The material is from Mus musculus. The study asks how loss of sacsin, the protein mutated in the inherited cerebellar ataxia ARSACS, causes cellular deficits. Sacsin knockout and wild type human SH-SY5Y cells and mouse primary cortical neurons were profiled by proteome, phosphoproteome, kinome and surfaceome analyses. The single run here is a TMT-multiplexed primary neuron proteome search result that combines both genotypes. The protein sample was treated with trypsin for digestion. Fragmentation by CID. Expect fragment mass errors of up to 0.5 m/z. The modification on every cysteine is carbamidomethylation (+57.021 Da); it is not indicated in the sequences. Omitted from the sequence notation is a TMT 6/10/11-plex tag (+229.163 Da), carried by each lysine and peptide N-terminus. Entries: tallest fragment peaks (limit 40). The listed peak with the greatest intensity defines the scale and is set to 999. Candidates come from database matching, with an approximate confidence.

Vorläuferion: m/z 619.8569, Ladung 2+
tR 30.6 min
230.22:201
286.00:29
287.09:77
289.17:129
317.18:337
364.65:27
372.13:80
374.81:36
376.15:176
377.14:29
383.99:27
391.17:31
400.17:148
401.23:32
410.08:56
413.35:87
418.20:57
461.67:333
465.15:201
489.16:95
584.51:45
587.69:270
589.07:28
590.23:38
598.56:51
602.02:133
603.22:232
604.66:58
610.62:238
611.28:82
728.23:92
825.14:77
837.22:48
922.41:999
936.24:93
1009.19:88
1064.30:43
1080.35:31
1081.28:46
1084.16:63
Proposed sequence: SPPPASAVQR [almost certain]
Calculated monoisotopic mass: 1237.6982 Da | Bonds covered: 6 of 9 | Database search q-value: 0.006 | From protein: Nuclear envelope pore membrane protein POM 121 (Pom121, Q8K3Z9) | Location: 159-168
Annotated peaks:
| m/z | ion |
|---|---|
| 286.00 | y2-NH3 |
| 289.17 | a1 |
| 317.18 | b1 |
| 364.65 | y7++ |
| 383.99 | y3-H2O |
| 413.35 | y8++ |
| 461.67 | y9++ |
| 590.23 | b4-H2O |
| 610.62 | precursor-H2O++ |
| 728.23 | y7 |
| 825.14 | y8 |
| 837.22 | b7 |
| 922.41 | y9 |
| 936.24 | b8 |
| 1064.30 | b9 |